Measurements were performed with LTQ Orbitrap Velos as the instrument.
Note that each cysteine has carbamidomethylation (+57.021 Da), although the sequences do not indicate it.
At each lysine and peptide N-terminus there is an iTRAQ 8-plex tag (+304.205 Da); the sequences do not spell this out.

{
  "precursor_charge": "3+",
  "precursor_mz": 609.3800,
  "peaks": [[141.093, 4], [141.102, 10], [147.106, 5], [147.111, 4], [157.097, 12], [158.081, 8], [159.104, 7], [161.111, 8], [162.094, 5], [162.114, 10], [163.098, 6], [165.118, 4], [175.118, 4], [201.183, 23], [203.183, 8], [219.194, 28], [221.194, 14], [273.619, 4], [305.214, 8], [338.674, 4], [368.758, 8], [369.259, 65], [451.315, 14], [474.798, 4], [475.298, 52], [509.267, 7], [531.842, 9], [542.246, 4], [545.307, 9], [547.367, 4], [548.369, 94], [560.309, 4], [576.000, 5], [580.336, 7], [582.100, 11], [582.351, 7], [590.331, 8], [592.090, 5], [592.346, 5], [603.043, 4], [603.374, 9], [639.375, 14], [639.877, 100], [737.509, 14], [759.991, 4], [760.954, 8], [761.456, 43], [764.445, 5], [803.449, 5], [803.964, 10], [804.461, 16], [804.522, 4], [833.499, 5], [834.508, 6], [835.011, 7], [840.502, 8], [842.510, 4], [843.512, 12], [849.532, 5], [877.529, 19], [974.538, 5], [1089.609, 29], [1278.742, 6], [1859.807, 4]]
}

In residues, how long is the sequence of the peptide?
A total of 8 residues.

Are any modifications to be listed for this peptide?
No modifications to list.

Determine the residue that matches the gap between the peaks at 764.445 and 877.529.
Delta = 113.084; match: leucine or isoleucine (L/I) (residue mass 113.084).

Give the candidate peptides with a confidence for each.
KPDLTDPK
Chance of being right: 99%

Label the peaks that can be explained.
tag ion (305.214); b1 2+ (369.259); y1 (451.315); b3 2+ (475.298); b4 2+ (531.842); int(PDLTD) (542.246); y7 2+ (545.307); y2 (548.369); p-H2O 3+ (603.374); b6 2+ (639.877); b1 (737.509); y4 (764.445); y5 (877.529); y6-H2O (974.538); y7 (1089.609); b6 (1278.742)

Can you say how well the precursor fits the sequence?
Theory gives m/z 609.3765; the error is then +5.7 ppm.

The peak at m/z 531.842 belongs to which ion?
Peak at m/z 531.842, assigned b4 2+: the first 4 residues (KPDL), charge 2+.

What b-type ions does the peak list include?
b1, b3, b4 and b6.

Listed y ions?
y1, y2, y4, y5 and y7.